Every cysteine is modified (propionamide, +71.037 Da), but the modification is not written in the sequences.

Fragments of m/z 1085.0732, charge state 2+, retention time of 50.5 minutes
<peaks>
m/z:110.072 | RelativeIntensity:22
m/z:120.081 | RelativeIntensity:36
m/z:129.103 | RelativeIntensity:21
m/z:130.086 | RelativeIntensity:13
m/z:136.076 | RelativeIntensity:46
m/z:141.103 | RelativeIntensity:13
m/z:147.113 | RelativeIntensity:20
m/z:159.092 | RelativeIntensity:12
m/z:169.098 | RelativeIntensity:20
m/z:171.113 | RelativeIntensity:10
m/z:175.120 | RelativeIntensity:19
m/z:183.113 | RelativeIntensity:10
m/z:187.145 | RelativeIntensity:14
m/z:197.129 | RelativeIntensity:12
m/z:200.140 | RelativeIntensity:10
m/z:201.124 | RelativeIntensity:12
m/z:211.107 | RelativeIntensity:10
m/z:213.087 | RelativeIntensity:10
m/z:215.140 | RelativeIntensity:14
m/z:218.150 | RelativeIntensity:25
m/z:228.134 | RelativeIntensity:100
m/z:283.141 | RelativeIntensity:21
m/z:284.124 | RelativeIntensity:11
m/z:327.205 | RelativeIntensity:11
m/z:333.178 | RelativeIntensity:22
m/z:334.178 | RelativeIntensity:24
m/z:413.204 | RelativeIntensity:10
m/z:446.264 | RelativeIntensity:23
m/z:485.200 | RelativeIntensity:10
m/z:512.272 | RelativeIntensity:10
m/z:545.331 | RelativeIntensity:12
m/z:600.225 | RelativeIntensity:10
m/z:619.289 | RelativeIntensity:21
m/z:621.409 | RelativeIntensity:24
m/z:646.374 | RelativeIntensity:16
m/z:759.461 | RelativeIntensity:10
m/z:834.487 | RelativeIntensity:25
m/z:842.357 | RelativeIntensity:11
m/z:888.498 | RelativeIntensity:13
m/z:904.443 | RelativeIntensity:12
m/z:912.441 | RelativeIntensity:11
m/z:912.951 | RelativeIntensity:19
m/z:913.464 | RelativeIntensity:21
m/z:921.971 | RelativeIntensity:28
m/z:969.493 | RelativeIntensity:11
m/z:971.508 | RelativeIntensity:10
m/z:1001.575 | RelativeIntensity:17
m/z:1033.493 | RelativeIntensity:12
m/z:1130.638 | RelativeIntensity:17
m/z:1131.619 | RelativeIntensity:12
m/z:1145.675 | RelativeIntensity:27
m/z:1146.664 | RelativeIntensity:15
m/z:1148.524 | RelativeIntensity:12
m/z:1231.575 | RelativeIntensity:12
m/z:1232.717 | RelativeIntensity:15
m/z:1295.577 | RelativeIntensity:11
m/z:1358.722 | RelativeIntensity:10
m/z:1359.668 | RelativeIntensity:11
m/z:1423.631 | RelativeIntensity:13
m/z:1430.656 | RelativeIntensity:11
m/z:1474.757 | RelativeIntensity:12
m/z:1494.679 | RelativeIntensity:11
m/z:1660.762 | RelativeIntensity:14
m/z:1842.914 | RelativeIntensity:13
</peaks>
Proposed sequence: LNVPANSDDLELELTVIDAK (prob. 99%)
Molecular formula: C94H157N23O35; Monoisotopic mass: 2168.1212 Da; Error: +4.9 ppm; Matched intensity: 45%; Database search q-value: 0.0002; Measured neutral mass: 2168.132 Da; Residues whose order the peaks leave open: L1-N2, P4-D8, D9-L10
Peak annotations: 129.103 is y_1-H2O, 130.086 is y_1-NH3, 147.113 is y_1, 200.140 is a_2, 201.124 is y_2-NH3, 211.107 is b_2-NH3, 218.150 is y_2, 228.134 is b_2, 283.141 is internal PAN, 327.205 is b_3, 333.178 is y_3, 446.264 is y_4, 485.200 is internal PANSD, 545.331 is y_5, 600.225 is internal PANSDD, 646.374 is y_6, 759.461 is y_7, 888.498 is y_8, 912.951 is y_17-H2O²⁺, 913.464 is y_17-NH3²⁺, 921.971 is y_17²⁺, 971.508 is y_18²⁺, 1001.575 is y_9, 1130.638 is y_10, 1358.722 is y_12, 1842.914 is y_17

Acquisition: Protease used: trypsin. Spectra from Q Exactive.